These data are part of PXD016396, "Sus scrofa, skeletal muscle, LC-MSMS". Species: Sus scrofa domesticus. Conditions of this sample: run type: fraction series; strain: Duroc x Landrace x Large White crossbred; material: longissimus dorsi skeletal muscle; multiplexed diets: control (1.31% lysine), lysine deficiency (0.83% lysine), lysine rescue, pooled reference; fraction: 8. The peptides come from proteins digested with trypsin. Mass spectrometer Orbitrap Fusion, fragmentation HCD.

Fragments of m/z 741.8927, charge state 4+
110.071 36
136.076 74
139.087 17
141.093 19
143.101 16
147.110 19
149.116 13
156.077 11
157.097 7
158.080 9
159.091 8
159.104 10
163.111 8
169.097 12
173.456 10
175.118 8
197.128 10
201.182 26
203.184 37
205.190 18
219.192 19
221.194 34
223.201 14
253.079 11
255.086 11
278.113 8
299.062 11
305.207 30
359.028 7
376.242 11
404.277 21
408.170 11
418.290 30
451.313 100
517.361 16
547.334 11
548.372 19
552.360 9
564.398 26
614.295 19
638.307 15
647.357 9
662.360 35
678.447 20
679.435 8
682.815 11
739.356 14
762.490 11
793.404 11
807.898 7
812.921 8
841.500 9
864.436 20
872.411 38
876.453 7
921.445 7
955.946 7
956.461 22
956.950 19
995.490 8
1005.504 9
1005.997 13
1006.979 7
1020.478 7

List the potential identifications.
[iTRAQ8plex]-IEDMAMMTHLHEPAVLYNLK[iTRAQ8plex]
Confidence: 0.99

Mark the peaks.
110.071 is immonium H, 136.076 is immonium Y, 169.097 is int. PA, 278.113 is int. YN, 418.290 is b1, 451.313 is y1, 547.334 is b2, 564.398 is y2, 614.295 is b13+++, 662.360 is b3, 678.447 is y3, 682.815 is b9++, 739.356 is b10++, 793.404 is b4, 807.898 is b11++, 841.500 is y4, 864.436 is b5, 872.411 is b12++, 956.461 is b14++, 995.490 is b6, 1005.997 is b15++

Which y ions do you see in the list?
y1, y2, y3 and y4.